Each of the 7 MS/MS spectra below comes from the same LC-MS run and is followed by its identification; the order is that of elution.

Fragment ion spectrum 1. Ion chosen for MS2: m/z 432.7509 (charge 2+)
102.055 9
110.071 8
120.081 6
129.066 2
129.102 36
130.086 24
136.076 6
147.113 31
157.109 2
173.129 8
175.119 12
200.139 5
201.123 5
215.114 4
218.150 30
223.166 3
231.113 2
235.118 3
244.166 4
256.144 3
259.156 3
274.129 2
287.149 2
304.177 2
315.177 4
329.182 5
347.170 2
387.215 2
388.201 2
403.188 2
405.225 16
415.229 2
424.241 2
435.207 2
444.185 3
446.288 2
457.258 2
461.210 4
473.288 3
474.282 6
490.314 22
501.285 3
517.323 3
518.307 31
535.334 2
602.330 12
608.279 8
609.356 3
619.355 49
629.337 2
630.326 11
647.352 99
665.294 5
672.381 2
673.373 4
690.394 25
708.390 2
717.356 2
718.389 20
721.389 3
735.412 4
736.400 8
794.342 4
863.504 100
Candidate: RFTIEAK, probability 0.99
Ions assigned: 147.113 is y1+ +K, 218.150 is y2+ +A, 708.390 is y6+, 304.177 is b2+ +RF, 405.225 is b3+ +T, 518.307 is b4+ +I, 647.352 is b5+ +E, 718.389 is b6+ +A, 129.102 is y1-H2O+, 130.086 is y1-NH3+, 200.139 is y2-H2O+, 201.123 is y2-NH3+, 329.182 is y3-H2O+, 287.149 is b2-NH3+, 387.215 is b3-H2O+, 388.201 is b3-NH3+, 501.285 is b4-NH3+, 629.337 is b5-H2O+, 630.326 is b5-NH3+, 315.177 is b5-H2O++, 490.314 is a4+, 619.355 is a5+, 690.394 is a6+, 424.241 is p-NH3++, 102.055 is imm(E), 120.081 is imm(F)

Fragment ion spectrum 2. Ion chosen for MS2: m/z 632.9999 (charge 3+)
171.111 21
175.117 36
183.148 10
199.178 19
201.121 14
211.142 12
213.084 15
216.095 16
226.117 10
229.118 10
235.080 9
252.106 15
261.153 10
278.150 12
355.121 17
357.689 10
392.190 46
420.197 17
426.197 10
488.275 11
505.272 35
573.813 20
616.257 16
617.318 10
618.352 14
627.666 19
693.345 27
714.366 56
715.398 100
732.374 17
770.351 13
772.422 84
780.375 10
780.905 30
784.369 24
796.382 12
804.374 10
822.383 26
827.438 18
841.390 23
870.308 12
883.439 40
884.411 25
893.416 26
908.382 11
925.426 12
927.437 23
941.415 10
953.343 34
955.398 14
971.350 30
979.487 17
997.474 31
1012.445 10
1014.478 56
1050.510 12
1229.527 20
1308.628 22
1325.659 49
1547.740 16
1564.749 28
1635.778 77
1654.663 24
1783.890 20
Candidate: LGDGTKPDVNQGPLINMK, probability 0.90
Ions assigned: 278.150 is y2+ +MK, 392.190 is y3+ +N, 505.272 is y4+ +I, 618.352 is y5+ +L, 715.398 is y6+ +P, 772.422 is y7+ +G, 1325.659 is y12+, 1783.890 is y17+, 171.111 is b2+ +LG, 784.369 is b8+, 883.439 is b9+ +V, 997.474 is b10+ +N, 1308.628 is y12-NH3+, 426.197 is b5-H2O+

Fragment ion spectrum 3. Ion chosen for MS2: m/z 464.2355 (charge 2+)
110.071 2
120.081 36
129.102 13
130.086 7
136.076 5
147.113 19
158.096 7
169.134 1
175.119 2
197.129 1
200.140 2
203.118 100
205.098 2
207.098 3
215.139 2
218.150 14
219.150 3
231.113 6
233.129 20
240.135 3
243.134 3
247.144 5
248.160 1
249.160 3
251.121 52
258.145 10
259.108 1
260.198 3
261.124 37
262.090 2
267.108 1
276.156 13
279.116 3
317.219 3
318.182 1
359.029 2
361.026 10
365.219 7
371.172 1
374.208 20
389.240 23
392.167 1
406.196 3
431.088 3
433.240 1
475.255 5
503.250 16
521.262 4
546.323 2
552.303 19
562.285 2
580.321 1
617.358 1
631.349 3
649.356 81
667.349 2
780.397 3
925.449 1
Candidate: FMPYLEK, probability 0.99
Ions assigned: 147.113 is y1+ +K, 276.156 is y2+ +E, 389.240 is y3+ +L, 552.303 is y4+ +Y, 649.356 is y5+ +P, 780.397 is y6+ +M, 279.116 is b2+ +FM, 129.102 is y1-H2O+, 130.086 is y1-NH3+, 258.145 is y2-H2O+, 631.349 is y5-H2O+, 251.121 is a2+, 215.139 is internal LE-CO, 233.129 is internal PY-CO, 243.134 is internal LE, 261.124 is internal PY, 374.208 is internal PYL, 392.167 is internal MPY, 406.196 is internal YLE, 503.250 is internal PYLE, 120.081 is imm(F), 136.076 is imm(Y)

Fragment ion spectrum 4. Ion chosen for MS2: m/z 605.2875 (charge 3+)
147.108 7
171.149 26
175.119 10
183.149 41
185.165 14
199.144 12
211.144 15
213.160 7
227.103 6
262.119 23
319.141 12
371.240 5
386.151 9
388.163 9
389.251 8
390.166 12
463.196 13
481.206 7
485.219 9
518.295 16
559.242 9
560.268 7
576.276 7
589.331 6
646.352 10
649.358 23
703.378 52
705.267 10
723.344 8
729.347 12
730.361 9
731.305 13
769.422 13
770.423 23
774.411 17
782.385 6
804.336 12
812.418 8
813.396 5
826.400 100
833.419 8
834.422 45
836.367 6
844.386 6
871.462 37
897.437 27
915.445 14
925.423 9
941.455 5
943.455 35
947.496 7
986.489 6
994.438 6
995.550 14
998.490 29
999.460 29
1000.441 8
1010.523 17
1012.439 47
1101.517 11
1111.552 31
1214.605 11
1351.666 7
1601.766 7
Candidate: FGDPC(cam)QVLAPGIC(cam)HSR, probability 0.90
Ions assigned: 175.119 is y1+ +R, 559.242 is y4+ +C(cam)HS, 729.347 is y6+ +GI, 826.400 is y7+ +P, 897.437 is y8+ +A, 1010.523 is y9+ +L, 705.267 is b6+, 804.336 is b7+ +V

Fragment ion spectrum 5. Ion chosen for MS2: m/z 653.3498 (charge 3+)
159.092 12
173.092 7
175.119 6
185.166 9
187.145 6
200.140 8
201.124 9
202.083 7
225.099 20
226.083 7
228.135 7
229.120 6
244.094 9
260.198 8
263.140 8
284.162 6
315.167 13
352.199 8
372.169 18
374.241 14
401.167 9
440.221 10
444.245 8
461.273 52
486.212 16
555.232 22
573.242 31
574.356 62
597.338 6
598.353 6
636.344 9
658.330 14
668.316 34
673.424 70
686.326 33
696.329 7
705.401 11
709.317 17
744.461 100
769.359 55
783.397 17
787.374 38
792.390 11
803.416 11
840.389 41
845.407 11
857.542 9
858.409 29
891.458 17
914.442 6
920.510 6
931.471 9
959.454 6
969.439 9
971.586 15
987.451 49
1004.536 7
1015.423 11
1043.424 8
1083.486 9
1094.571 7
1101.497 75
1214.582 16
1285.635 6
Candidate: SHFNSITAENLAVISNLK, probability 0.99
Ions assigned: 260.198 is y2+ +LK, 374.241 is y3+ +N, 461.273 is y4+ +S, 574.356 is y5+ +I, 673.424 is y6+ +V, 744.461 is y7+ +A, 857.542 is y8+ +L, 971.586 is y9+ +N, 225.099 is b2+ +SH, 372.169 is b3+ +F, 486.212 is b4+ +N, 573.242 is b5+ +S, 686.326 is b6+ +I, 787.374 is b7+ +T, 858.409 is b8+ +A, 987.451 is b9+ +E, 1101.497 is b10+ +N, 1214.582 is b11+ +L, 444.245 is y4-NH3+, 555.232 is b5-H2O+, 668.316 is b6-H2O+, 769.359 is b7-H2O+, 969.439 is b9-H2O+, 1083.486 is b10-H2O+, 658.330 is a6+, 959.454 is a9+, 173.092 is internal TA, 200.140 is internal NL-CO, 201.124 is internal SI, 202.083 is internal NS, 226.083 is internal EN-H2O, 228.135 is internal NL, 244.094 is internal EN, 315.167 is internal NSI

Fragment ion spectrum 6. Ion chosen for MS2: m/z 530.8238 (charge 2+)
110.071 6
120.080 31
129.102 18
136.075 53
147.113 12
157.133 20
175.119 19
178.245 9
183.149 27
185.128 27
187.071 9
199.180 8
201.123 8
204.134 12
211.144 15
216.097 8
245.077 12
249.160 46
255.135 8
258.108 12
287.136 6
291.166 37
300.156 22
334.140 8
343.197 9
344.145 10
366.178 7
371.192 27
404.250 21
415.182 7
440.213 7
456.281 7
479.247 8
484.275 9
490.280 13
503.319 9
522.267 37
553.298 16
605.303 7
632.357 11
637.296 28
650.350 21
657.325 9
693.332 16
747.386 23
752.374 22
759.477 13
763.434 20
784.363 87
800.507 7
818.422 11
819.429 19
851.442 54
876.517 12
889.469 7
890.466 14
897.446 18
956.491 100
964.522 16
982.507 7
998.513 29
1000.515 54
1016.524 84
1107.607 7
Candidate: ALIIEFNLK, probability 0.90
Ions assigned: 147.113 is y1+ +K, 650.350 is y5+, 763.434 is y6+ +I, 876.517 is y7+ +I, 185.128 is b2+ +AL, 129.102 is y1-H2O+, 157.133 is a2+, 120.080 is imm(F)
Likely also present: IADAISQAADEVISGK (3+), giving 204.134 is y2+, 291.166 is y3+, 300.156 is b3+, 371.192 is b4+, 404.250 is y4+, 484.275 is b5+, 503.319 is y5+, 632.357 is y6+, 747.386 is y7+, 818.422 is y8+

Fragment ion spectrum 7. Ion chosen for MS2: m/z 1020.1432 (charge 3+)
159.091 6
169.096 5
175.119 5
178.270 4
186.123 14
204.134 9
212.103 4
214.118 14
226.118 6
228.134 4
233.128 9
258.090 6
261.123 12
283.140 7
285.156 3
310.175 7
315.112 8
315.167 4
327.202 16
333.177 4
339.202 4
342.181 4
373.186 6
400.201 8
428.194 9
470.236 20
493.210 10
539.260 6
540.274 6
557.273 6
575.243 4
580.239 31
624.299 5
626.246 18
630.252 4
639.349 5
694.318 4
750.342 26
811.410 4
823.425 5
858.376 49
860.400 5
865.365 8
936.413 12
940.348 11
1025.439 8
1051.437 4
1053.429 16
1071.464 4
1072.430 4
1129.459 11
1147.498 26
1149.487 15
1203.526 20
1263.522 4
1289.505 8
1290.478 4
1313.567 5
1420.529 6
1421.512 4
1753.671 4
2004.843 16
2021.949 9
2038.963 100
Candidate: NVLLGVAPAGLSNVTTMMC(cam)GSC(cam)SNENAYK, probability 0.90
Ions assigned: 310.175 is y2+ +YK, 624.299 is y5+ +ENA, 493.210 is y8++ +C(cam)SN, 1072.430 is y9+ +S, 1129.459 is y10+ +G, 1289.505 is y11+ +C(cam), 1420.529 is y12+ +M, 1753.671 is y15+ +TTM, 214.118 is b2+ +NV, 327.202 is b3+ +L, 186.123 is a2+

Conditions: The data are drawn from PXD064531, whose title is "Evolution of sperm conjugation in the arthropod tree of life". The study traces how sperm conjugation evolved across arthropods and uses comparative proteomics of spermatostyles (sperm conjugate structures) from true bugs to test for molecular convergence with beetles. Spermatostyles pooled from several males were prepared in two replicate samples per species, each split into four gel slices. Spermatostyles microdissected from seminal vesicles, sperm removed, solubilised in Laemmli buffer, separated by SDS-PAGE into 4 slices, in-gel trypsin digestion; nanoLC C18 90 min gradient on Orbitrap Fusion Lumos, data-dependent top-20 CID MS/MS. The sample was digested using trypsin. Run on Orbitrap Fusion Lumos.